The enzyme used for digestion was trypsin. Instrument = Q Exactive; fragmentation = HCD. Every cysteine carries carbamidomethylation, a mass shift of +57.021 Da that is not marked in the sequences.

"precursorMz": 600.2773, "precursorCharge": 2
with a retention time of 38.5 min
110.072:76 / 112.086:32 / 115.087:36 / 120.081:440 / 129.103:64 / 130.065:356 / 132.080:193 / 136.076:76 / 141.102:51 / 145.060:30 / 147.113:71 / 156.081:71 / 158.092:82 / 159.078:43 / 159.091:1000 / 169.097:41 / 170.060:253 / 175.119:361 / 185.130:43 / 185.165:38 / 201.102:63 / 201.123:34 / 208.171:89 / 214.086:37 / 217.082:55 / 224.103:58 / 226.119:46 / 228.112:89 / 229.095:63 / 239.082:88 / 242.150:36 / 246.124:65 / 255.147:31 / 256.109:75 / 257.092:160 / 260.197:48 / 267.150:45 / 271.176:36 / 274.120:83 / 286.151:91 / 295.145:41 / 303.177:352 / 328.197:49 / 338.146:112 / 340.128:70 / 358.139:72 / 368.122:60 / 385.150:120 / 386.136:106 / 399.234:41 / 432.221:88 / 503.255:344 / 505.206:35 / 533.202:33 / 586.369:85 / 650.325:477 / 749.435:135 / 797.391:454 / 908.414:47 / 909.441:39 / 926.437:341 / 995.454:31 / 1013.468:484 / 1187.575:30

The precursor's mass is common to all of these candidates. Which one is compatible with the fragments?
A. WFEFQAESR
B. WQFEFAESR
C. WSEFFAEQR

C
The matched b and y ions number 2 for A, 2 for B and 9 for C.

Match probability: 99%
Explained peaks: {"immonium R-NH3": 112.09, "immonium F": 120.08, "y_1-NH3": 158.09, "immonium W": 159.09, "y_1": 175.12, "int. SE": 217.08, "a_2": 246.12, "b_2-H2O": 256.11, "int. FF-CO": 267.15, "b_2": 274.12, "y_2-NH3": 286.15, "int. FF": 295.15, "y_2": 303.18, "b_3-H2O": 385.15, "y_3": 432.22, "y_4": 503.26, "y_5": 650.33, "y_6": 797.39, "y_7-H2O": 908.41, "y_7": 926.44, "y_8-H2O": 995.45, "y_8": 1013.47}